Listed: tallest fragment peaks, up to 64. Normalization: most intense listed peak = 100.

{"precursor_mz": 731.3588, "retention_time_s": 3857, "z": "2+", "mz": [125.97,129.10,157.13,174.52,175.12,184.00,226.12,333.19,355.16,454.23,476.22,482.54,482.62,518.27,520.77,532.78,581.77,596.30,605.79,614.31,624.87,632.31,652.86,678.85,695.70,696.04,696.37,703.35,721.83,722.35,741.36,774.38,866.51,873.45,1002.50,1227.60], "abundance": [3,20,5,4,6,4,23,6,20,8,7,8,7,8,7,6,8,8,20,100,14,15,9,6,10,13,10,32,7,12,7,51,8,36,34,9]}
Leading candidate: FSPQEVAANNAASR
Match confidence: very strong
Formula: C61H96N20O22
Monoisotopic mass: 1460.7008 Da
Precursor error: +1.5 ppm
Matched intensity: 72%
Bonds covered: 9 of 13
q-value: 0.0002
Precursor neutral mass: 1460.703 Da
Ions assigned:
  614.31 y(12)++
  774.38 y(8)+
  873.45 y(9)+
  1002.50 y(10)+
  703.35 y(7)+
  226.12 int. PQ
  355.16 int. PQE
  605.79 y(12)-NH3++
  632.31 y(6)+
  722.35 precursor-H2O++
  1227.60 y(12)+
  518.27 y(5)+
  596.30 int. PQEVAA
  454.23 int. PQEV
  741.36 b(7)-H2O+
  175.12 y(1)+
  333.19 y(3)+

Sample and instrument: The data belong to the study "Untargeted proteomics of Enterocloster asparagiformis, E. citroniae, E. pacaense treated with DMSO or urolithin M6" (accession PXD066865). Experimental condition: material: cell lysate; treatment: vehicle (DMSO); time: 4 h. enzyme=trypsin. Spectra were acquired on Orbitrap Fusion.